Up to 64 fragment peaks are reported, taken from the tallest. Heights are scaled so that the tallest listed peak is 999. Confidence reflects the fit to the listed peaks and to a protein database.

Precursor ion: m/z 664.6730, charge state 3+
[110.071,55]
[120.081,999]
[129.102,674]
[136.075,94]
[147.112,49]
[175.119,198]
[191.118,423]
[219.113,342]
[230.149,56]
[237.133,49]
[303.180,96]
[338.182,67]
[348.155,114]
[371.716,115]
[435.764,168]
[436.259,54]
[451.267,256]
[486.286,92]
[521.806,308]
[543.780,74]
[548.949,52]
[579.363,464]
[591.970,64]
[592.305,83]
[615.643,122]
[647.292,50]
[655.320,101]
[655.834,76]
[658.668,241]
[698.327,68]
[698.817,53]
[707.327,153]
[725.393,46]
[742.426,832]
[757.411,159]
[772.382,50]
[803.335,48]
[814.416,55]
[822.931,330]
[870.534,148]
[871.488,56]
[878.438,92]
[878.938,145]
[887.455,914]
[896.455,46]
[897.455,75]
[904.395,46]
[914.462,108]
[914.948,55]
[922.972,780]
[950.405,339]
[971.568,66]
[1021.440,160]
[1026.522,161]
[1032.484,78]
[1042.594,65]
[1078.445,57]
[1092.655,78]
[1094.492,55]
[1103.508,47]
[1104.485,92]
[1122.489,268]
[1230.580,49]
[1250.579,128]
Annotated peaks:
imm(F)	120.081
imm(Y)	136.075
y1+	175.119
a2+	191.118
b2+	219.113
internal TK	230.149
y2+	338.182
b3+	348.155
y5++	371.716
y6++	435.764
y3+	451.267
y7++	486.286
y8++	521.806
y4+	579.363
y14+++	591.970
y14+++ iso1	592.305
precursor-H2O+++	658.668
b12-H2O++	698.327
b12-NH3++	698.817
b12++	707.327
y5-NH3+	725.393
y5+	742.426
y12++	757.411
y13-NH3++	814.416
y13++	822.931
y14-NH3++	878.938
y14++	887.455
y15-NH3++	914.462
y15++	922.972
b8+	950.405
y7+	971.568
b9+	1021.440
a10+	1094.492
b10-H2O+	1104.485
b10+	1122.489
b11+	1250.579
Best match: FAEMAREDATKYKIYR
Estimated probability: 0.99
Modifications: none
Error: +1.9 ppm
Backbone bonds with an ion: 12 of 15
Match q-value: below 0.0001
Taxon: Akkermansia muciniphila

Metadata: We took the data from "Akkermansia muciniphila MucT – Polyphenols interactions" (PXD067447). The sample was prepared from Akkermansia muciniphila ATCC BAA-835. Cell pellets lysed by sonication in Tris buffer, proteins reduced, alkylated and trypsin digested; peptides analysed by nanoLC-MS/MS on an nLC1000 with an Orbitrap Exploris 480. Experimental condition: strain: MucT (ATCC BAA-835); material: cells; medium: basal medium; treatment: vehicle control; time: 12 h. Proteins were digested with trypsin. These are HCD spectra acquired on Orbitrap Exploris 480.